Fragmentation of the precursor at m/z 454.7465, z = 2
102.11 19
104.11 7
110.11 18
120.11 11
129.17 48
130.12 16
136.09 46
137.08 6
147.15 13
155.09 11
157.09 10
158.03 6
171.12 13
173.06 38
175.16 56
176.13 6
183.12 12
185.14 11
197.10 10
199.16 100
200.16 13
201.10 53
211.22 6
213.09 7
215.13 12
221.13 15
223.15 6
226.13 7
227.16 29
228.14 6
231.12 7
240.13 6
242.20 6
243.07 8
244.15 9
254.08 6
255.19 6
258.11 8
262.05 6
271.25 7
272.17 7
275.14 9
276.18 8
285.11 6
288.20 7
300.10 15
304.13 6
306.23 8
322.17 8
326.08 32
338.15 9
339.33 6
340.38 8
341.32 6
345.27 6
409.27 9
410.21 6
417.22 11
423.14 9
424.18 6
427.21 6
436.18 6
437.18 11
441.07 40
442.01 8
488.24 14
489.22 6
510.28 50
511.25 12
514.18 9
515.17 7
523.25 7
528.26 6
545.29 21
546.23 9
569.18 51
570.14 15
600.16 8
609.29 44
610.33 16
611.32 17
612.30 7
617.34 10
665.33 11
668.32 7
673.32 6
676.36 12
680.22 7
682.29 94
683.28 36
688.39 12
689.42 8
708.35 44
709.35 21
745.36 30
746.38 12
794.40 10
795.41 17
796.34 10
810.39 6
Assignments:
* 175.16 = y1 +R
* 326.08 = y2 +C[Trioxidation]
* 441.07 = y3 +D
* 569.18 = y4 +K
* 285.11 = y4^2
* 682.29 = y5 +I
* 795.41 = y6 +I
* 227.16 = b2 +LI
* 340.38 = b3 +I
* 157.09 = y1-H2O
* 423.14 = y3-H2O
* 322.17 = b3-H2O
* 199.16 = a2
* 442.01 = y3 13C
* 570.14 = y4 13C
* 683.28 = y5 13C
* 796.34 = y6 13C
Suggested sequence: LIIKDC[Trioxidation]R (strong)
Monoisotopic mass: 907.4797 Da
Error: -1.4 ppm
Explained intensity: 33%
Bonds covered: 6 of 6
Order taken from the database: none

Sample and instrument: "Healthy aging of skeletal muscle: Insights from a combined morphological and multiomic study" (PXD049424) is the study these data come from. Organism(s): Homo sapiens. Experimental condition: material: skeletal muscle biopsy; clinical group: healthy (no neuromuscular disorder); extract: whole tissue protein lysate, tryptic digest. Digestion enzyme: trypsin. Measured on Orbitrap Fusion Lumos (HCD). Fragment masses are of low resolution, good to about 0.5 m/z.